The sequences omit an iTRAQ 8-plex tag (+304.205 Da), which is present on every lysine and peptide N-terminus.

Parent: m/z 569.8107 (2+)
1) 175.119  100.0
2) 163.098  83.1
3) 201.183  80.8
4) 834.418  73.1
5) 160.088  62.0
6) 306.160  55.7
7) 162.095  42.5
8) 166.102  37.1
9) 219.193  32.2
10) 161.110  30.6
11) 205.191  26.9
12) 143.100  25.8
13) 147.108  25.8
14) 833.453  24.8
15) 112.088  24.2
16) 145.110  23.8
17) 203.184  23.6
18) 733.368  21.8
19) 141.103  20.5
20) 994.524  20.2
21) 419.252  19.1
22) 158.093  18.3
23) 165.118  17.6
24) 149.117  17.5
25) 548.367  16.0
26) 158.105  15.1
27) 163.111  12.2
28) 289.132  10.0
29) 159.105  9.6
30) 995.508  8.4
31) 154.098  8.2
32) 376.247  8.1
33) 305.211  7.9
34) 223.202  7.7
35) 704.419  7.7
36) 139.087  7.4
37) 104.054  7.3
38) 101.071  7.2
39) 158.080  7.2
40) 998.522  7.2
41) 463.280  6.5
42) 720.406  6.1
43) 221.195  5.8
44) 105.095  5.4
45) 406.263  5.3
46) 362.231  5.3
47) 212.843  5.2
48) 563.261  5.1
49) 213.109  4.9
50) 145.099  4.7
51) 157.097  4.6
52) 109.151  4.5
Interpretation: TGIQEMR (very high)
Chemical formula: C40[13C]7H83N14[15N]O15S; Mass error: -4.4 ppm; Matched intensity: 26%; Bond coverage: 6 of 6; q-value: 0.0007; Order taken from the database: none
Peak assignments: 175.12 is y1 | 306.16 is y2 | 563.26 is y4 | 733.37 is y6 | 406.26 is b1 | 463.28 is b2 | 704.42 is b4 | 158.09 is y1-NH3 | 289.13 is y2-NH3 | 548.37 is a3 | 101.07 is imm(Q) | 104.05 is imm(M) | 112.09 is imm(R-NH3) | 305.21 is tag ion

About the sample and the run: The sample comes from Acanthochromis polyacanthus. Experimental condition: material: whole brain; time: juvenile, 5 weeks old; extract: protein, tryptic peptides, SCX fractionated; mixed channels: control and elevated CO2 (short-term, long-term, inter-generational) for sensitive and tolerant parental phenotypes. For digestion, trypsin was used. Note that the instrument was Q Exactive HF.